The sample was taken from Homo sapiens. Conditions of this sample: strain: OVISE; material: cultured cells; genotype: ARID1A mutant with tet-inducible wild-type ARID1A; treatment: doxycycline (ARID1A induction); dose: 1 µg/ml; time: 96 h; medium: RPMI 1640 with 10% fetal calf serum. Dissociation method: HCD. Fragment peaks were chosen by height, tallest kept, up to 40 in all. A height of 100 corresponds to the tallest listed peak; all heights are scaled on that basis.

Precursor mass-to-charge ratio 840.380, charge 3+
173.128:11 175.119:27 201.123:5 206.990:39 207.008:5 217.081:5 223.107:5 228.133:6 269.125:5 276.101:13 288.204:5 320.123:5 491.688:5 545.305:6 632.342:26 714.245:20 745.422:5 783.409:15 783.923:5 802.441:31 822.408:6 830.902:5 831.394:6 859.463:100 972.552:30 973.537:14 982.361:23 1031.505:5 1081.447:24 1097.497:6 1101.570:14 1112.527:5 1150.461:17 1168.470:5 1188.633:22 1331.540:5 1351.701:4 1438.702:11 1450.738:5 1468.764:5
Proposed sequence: NMSHEDPGNVSYSEIGGLSEQIR (prob. 90%)
Modifications: none
Elemental formula: C104H163N31O40S
Backbone bonds with an ion: 14 of 22
Source protein: 26S proteasome regulatory subunit 10B (PSMC6, P62333)
Protein positions: 121-143
Taxon: Homo sapiens
Order not shown by the fragments: N1-D6, P7-N9, E20-Q21
Marked peaks: {"internal-LS-CO": 173.128, "y1": 175.119, "internal-LS": 201.123, "internal-SE": 217.081, "internal-IGG": 228.133, "internal-PGN": 269.125, "y2": 288.204, "b9²⁺": 491.688, "y4": 545.305, "y5": 632.342, "b6": 714.245, "y6": 745.422, "y7": 802.441, "y8": 859.463, "y9": 972.552, "b9": 982.361, "b10": 1081.447, "y10": 1101.570, "b11-H2O": 1150.461, "b11": 1168.470, "y11": 1188.633, "b12": 1331.540, "y12": 1351.701, "y13": 1438.702}